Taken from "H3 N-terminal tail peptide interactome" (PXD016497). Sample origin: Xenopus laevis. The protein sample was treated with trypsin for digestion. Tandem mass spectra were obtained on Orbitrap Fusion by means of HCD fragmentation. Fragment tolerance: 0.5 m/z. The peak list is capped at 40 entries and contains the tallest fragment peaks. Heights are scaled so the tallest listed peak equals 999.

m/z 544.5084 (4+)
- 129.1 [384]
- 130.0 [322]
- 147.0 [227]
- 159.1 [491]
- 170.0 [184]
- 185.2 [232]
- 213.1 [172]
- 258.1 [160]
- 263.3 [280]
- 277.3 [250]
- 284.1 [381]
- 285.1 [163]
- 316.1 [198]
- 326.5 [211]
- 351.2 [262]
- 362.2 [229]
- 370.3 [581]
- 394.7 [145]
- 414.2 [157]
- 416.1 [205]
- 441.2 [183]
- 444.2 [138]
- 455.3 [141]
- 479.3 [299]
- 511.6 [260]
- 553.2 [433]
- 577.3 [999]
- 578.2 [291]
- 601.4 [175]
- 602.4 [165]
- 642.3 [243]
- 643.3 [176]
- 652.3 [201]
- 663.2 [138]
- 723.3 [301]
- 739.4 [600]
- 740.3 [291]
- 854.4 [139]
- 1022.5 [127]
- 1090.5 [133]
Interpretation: HMFHVAWEDPADPYKGFK [99%]
Formula: C103H139N25O26S; Calculated monoisotopic mass: 2174.0044 Da; Error: +0.1 ppm; Matched intensity: 62%; Bond coverage: 12 of 17; Protein match: acetyl-CoA carboxylase (acaca.S, A0A1L8H7I7); Residues: 1734-1751; Organism: Xenopus laevis; Precursor neutral mass: 2174.004 Da; Residues whose order the peaks leave open: H1-F3, E8-D9, P10-A11, G16-F17
Fragment annotation: b9 2+ = 577.3 | y6 = 739.4 | y6 2+ = 370.3 | imm W = 159.1 | b4 = 553.2 | y1-H2O = 129.1 | b6 = 723.3 | y4 = 479.3 | y6 M+1 = 740.3 | y3 = 351.2 | b4 2+ = 277.3 | y5 = 642.3 | b6 2+ = 362.2 | y1 = 147.0 | b3 = 416.1 | b5 = 652.3 | b11 3+ = 441.2 | b7 2+ = 455.3 | y7 = 854.4 | y9 = 1022.5